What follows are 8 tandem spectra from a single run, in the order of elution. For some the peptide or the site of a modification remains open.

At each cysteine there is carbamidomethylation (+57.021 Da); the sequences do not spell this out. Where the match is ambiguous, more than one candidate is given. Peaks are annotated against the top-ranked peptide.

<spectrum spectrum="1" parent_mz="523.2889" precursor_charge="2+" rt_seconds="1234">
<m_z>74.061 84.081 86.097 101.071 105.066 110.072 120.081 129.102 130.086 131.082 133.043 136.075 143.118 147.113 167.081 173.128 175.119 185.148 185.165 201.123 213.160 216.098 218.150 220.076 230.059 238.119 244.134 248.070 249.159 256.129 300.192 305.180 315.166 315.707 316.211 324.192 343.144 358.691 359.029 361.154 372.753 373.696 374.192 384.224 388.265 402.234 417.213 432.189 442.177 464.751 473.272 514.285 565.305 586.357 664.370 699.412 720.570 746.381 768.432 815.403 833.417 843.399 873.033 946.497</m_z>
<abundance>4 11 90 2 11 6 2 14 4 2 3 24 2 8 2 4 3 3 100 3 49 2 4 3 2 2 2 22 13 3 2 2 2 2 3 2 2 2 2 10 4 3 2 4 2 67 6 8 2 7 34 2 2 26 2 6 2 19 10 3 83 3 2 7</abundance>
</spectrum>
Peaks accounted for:
147.11 → y_1
218.15 → y_2
305.18 → y_3
402.23 → y_4
473.27 → y_5
586.36 → y_6
746.38 → y_7
373.70 → y_7++
833.42 → y_8
417.21 → y_8++
946.50 → y_9
213.16 → b_2
300.19 → b_3
129.10 → y_1-H2O
130.09 → y_1-NH3
201.12 → y_2-NH3
384.22 → y_4-H2O
815.40 → y_8-H2O
464.75 → y_9-H2O++
185.17 → a_2
514.29 → parent-H2O++
220.08 → int. SC-CO
230.06 → int. SC-H2O
238.12 → int. APS-H2O
248.07 → int. SC
256.13 → int. APS
343.14 → int. LSC-H2O
361.15 → int. LSC
432.19 → int. SCIA
84.08 → Imm-K-NH3
86.10 → Imm-L/I
133.04 → Imm-C(cam)
Best match: VLSCIAPSAK
Match probability: 0.99
Competing matches: -
Species: Homo sapiens; Residues the ladder does not order: none

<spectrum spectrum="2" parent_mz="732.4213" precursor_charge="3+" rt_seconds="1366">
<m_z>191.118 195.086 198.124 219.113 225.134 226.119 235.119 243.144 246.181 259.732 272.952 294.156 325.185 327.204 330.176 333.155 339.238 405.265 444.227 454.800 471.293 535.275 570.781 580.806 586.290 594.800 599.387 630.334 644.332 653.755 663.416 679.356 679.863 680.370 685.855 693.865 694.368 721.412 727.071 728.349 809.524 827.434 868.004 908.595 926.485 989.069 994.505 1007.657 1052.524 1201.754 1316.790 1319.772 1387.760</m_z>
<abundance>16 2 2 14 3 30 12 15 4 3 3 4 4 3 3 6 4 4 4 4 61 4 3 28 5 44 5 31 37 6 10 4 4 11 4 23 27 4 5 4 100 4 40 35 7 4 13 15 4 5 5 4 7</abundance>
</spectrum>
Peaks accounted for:
246.18 → y_2
471.29 → y_4
599.39 → y_5
809.52 → y_7
405.27 → y_7++
908.60 → y_8
454.80 → y_8++
1007.66 → y_9
1201.75 → y_11
868.00 → y_16++
989.07 → y_18++
219.11 → b_2
333.16 → b_3
994.51 → b_9
594.80 → b_11++
644.33 → b_12++
693.87 → b_13++
444.23 → b_4-NH3
586.29 → b_11-NH3++
191.12 → a_2
195.09 → int. GH
198.12 → int. PQ-CO
226.12 → int. PQ
235.12 → int. PH
243.14 → int. NK
294.16 → int. GHV
325.19 → int. PQV
339.24 → int. PIK
663.42 → int. PIKPQV
694.37 → b_13++ M+1
Best match: AFNKPHLAN[Deamidated]GHVVPIKPQVK
Match probability: 0.99
Competing matches: -
Species: Homo sapiens; Residues the ladder does not order: A1-F2, P5-N9, G10-H11, P14-I15, P17-Q18, V19-K20

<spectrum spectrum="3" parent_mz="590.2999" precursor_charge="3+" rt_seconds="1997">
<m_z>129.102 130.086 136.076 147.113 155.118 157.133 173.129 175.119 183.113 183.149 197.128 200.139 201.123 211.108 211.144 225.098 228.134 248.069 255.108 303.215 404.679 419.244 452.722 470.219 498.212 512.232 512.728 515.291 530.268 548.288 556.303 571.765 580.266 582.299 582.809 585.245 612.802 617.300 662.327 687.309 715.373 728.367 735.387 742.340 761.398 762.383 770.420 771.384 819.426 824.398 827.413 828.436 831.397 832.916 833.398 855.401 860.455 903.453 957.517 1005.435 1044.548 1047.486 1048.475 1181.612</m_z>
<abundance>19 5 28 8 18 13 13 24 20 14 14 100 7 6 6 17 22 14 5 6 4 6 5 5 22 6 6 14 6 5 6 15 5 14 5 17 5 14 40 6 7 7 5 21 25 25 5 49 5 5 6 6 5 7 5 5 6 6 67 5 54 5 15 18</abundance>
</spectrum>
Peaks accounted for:
175.12 → y_1
419.24 → y_3
548.29 → y_4
662.33 → y_5
761.40 → y_6
860.46 → y_7
957.52 → y_8
1044.55 → y_9
1181.61 → y_10
771.38 → y_13++
228.13 → b_2
530.27 → y_4-H2O
582.30 → y_10-H2O++
762.38 → y_13-H2O++
211.11 → b_2-NH3
200.14 → a_2
173.13 → int. LS-CO
183.11 → int. LS-H2O
197.13 → int. PV
201.12 → int. LS
225.10 → int. HS
248.07 → int. SC
498.21 → int. SCIH
Best match: NLSCIHSPVVNELMR
Match probability: 0.99
Competing matches: -
Species: Homo sapiens; Residues the ladder does not order: N1-L2, S3-I5, L13-M14

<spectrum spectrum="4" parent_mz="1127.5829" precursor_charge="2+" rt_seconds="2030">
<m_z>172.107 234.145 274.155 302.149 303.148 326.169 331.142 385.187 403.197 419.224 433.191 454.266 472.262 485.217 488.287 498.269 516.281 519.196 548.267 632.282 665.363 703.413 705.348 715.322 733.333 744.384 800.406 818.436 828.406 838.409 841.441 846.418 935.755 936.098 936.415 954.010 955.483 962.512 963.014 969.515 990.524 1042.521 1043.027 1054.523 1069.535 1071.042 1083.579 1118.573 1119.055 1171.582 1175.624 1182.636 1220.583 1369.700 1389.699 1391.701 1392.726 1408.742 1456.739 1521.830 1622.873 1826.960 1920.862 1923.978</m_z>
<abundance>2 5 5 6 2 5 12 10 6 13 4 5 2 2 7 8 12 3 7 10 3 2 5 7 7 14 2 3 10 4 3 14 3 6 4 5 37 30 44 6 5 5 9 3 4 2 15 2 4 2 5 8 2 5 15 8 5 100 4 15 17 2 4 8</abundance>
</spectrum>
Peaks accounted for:
234.15 → y_2
419.22 → y_5
548.27 → y_6
744.38 → y_8
955.48 → y_10
1083.58 → y_11
1182.64 → y_12
1408.74 → y_14
1521.83 → y_15
1622.87 → y_16
1826.96 → y_18
962.51 → y_19++
1042.52 → y_20++
1071.04 → y_21++
331.14 → b_3
485.22 → b_5
632.28 → b_6
733.33 → b_7
846.42 → b_8
1171.58 → b_11
1054.52 → b_21++
715.32 → b_7-H2O
828.41 → b_8-H2O
303.15 → a_3
1118.57 → parent-H2O++
1119.06 → parent-NH3++
302.15 → int. PGF
326.17 → int. PEV
403.20 → int. PGFT
454.27 → int. PEVK
516.28 → int. PGFTL
665.36 → int. PEVKPN
963.01 → y_19++ M+1
1043.03 → y_20++ M+1
Best match: LGCPGFTLPEVKPNPVEGGASK
Match probability: 0.99
Competing matches: -
Species: Homo sapiens; Residues the ladder does not order: P9-E10, P13-N14, P15-V16, G18-A20

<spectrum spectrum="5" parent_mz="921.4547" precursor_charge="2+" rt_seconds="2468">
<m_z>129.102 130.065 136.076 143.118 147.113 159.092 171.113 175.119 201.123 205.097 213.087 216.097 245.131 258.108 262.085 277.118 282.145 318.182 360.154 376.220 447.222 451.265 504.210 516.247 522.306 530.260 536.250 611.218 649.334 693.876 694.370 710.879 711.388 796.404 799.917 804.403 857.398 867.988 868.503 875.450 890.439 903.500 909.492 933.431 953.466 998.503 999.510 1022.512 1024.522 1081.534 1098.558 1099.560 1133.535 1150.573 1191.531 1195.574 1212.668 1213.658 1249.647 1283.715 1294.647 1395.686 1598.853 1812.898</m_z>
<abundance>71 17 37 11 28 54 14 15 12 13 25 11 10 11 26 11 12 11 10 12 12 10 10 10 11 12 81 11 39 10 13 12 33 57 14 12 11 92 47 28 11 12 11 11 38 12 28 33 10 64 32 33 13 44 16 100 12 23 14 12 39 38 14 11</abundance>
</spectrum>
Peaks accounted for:
147.11 → y_1
376.22 → y_3
536.25 → y_4
649.33 → y_5
796.40 → y_6
909.49 → y_7
1024.52 → y_8
1081.53 → y_9
1195.57 → y_10
1294.65 → y_11
1395.69 → y_12
171.11 → b_2
318.18 → b_3
447.22 → b_4
933.43 → b_9
129.10 → y_1-H2O
530.26 → b_5-H2O
143.12 → a_2
Best match: IGFETVNGDIFICTQK
Match probability: 0.99
Competing matches: -
Species: Homo sapiens; Residues the ladder does not order: I1-G2, T14-Q15

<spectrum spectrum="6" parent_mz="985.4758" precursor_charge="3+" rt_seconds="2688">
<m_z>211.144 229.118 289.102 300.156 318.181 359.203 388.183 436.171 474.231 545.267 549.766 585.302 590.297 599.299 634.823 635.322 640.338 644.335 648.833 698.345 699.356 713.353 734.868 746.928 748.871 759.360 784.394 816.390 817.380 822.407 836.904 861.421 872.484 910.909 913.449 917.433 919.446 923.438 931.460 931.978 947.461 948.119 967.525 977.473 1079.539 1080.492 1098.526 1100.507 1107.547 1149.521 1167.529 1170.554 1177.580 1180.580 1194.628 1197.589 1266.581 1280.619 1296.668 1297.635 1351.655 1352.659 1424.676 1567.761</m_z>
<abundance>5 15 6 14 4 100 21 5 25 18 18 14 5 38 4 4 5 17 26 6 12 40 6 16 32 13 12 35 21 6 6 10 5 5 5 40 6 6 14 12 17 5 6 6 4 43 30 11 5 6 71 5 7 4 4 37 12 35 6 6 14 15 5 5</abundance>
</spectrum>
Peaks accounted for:
359.20 → y_3
474.23 → y_4
545.27 → y_5
644.34 → y_6
759.36 → y_7
816.39 → y_8
917.43 → y_9
1080.49 → y_10
1167.53 → y_11
1280.62 → y_12
1351.66 → y_13
1149.52 → y_11-H2O
817.38 → y_16-NH3++
229.12 → int. VE
300.16 → int. VEA
1352.66 → y_13 M+1
Best match: [Carbamyl]-MLLGM[Oxidation]EAAGSAGGVVEAAISYTGDVADPSR
Match probability: 0.80
Competing matches: [Carbamyl]-M[Oxidation]LLGMEAAGSAGGVVEAAISYTGDVADPSR (prob. 0.05)
Too few site-determining ions to place the modification firmly.
Species: Homo sapiens

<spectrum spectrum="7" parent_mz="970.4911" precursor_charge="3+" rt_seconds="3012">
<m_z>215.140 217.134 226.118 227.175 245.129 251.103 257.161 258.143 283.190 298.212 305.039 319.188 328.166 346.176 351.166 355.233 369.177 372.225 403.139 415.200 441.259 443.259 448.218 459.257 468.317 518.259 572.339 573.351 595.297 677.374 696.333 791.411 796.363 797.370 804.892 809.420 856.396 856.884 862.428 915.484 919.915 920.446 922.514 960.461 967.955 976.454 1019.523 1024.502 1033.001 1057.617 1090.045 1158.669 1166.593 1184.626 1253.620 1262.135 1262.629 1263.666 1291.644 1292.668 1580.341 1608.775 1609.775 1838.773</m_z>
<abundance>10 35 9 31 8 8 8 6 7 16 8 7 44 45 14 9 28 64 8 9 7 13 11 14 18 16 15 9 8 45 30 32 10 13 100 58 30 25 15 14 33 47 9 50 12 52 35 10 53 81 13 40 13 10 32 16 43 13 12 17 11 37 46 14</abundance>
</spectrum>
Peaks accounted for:
372.23 → y_3
443.26 → y_4
677.37 → y_6
791.41 → y_7
920.45 → y_8
1019.52 → y_9
1166.59 → y_10
1253.62 → y_11
1608.78 → y_15
804.89 → y_15++
919.92 → y_17++
976.45 → y_18++
1033.00 → y_19++
1262.14 → y_23++
257.16 → y_2-H2O
258.14 → y_2-NH3
967.96 → y_18-NH3++
1024.50 → y_19-NH3++
369.18 → b_4-NH3
215.14 → int. TL
217.13 → int. PF-CO
226.12 → int. PQ
227.18 → int. LI
245.13 → int. PF
328.17 → int. PFT-H2O
346.18 → int. PFT
448.22 → int. NSFV
459.26 → int. PFTL
572.34 → int. PFTLI
1262.63 → y_23++ M+1
1609.78 → y_15 M+1
Best match: QVASPFTLIIDDPSGNSFVENPHAPQK with an M+1 precursor
Match probability: 0.90
Competing matches: -
Species: Homo sapiens; Residues the ladder does not order: Q1-S4, P5-L8, P13-N16, P22-H23, P25-K27

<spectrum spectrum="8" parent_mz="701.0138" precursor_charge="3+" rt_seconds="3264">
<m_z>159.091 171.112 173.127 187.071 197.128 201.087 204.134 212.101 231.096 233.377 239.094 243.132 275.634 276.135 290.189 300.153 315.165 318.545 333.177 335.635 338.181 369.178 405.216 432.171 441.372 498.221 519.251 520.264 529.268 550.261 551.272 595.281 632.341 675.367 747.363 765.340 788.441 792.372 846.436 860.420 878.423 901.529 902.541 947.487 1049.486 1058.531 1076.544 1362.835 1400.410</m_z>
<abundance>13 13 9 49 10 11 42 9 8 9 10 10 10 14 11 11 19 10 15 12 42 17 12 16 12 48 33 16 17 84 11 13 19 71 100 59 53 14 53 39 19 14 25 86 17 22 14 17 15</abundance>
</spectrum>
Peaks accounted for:
204.13 → y_2
333.18 → y_3
519.25 → y_4
632.34 → y_5
747.36 → y_6
846.44 → y_7
947.49 → y_8
765.34 → b_7
878.42 → b_8
315.17 → y_3-H2O
529.27 → y_9-H2O++
860.42 → b_8-H2O
171.11 → int. GI
187.07 → int. EG
276.14 → int. FQ
432.17 → int. NTTD
159.09 → Imm-W
Best match: YGINTTDIFQTVDLWEGK with an M+1 precursor
Match probability: 0.90
Competing matches: -
Species: Homo sapiens; Residues the ladder does not order: Y1-D7, F9-Q10, G17-K18

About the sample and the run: The sample comes from Homo sapiens. Recorded for this sample: run type: fraction series; strain: MHCC97H; material: cells; health: hepatocellular carcinoma; method: Q Exactive, data-dependent LC-MS/MS; fraction: fraction 11. Ion dissociation was performed by HCD.